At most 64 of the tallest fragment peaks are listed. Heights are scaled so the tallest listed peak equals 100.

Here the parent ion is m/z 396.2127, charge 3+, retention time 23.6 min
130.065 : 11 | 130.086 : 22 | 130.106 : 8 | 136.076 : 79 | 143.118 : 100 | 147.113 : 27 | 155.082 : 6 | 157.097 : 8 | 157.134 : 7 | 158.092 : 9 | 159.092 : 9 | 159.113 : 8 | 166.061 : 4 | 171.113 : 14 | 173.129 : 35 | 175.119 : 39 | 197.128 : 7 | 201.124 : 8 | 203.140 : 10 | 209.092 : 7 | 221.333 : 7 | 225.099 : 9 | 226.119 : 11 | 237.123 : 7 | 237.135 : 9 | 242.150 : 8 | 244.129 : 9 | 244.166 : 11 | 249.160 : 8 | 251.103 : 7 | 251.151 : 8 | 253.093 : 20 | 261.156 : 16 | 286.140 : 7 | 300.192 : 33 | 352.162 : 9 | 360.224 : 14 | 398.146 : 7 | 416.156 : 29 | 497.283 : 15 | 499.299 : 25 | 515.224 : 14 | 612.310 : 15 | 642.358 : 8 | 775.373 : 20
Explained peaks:
- 143.118: a2
- 136.076: immonium Y
- 416.156: internal YDH
- 147.113: y1
- 130.086: y1-NH3
- 775.373: y6
- 253.093: internal DH
- 261.156: y2
- 612.310: y5
- 497.283: y4
- 171.113: b2
- 360.224: y3
- 515.224: internal YDHV
- 352.162: internal DHV
- 237.135: internal HV
- 244.129: y2-NH3
- 225.099: internal DH-CO
- 157.097: internal VG
- 242.150: internal GAL
Rank 1: AVGALYDHVNK (very high)
Modified residues: none
Elemental formula: C53H83N15O16
Error: +1.7 ppm
Matched intensity: 59%
Organism: Equus caballus
Measured neutral mass: 1185.616 Da

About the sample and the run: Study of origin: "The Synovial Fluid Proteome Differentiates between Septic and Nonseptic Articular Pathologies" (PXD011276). Biological source: Equus caballus. Experimental condition: material: synovial fluid; health: osteoarthritis; extract: ProteoMiner low-abundance protein enrichment, on-bead tryptic digest. Digest: trypsin. Data acquired on Q Exactive.